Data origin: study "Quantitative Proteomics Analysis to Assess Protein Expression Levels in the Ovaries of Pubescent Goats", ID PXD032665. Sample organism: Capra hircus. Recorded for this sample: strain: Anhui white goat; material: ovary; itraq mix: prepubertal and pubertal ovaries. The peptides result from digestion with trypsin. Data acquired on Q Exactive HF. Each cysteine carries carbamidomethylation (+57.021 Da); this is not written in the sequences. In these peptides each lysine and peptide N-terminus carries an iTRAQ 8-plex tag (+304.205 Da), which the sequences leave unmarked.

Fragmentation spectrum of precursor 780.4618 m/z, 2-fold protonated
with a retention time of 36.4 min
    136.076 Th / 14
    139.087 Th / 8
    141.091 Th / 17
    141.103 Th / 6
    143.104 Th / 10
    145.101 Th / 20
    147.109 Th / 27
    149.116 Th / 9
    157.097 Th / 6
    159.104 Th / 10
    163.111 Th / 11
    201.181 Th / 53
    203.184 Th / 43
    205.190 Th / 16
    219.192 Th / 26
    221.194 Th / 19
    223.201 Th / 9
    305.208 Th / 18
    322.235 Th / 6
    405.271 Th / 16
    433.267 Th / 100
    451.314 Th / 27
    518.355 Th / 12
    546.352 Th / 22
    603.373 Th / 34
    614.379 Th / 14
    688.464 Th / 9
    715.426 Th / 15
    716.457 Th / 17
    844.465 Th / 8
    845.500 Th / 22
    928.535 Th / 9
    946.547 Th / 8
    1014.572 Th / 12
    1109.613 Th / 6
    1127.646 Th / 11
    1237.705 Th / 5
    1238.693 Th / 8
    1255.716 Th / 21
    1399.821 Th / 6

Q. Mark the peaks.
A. 136.08 -> Y immonium | 405.27 -> a1 | 433.27 -> b1 | 451.31 -> y1 | 518.36 -> a2 | 546.35 -> b2 | 603.37 -> b3 | 614.38 -> y2 | 688.46 -> a4 | 715.43 -> y3 | 716.46 -> b4 | 844.47 -> y4 | 845.50 -> b5 | 928.54 -> b6-H2O | 946.55 -> b6 | 1014.57 -> y6 | 1109.61 -> b7 | 1127.65 -> y7

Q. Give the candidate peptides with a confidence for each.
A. QLGLETYK
Estimated probability: 0.99
Not ruled out: none

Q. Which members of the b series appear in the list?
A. b1, b2, b3, b4, b5, b6 and b7.

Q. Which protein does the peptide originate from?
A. Amine oxidase (LOC108634360, A0A452FN69), residues 60 to 67.

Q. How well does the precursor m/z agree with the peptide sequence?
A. Theoretical m/z 780.4663; mass error -5.7 ppm.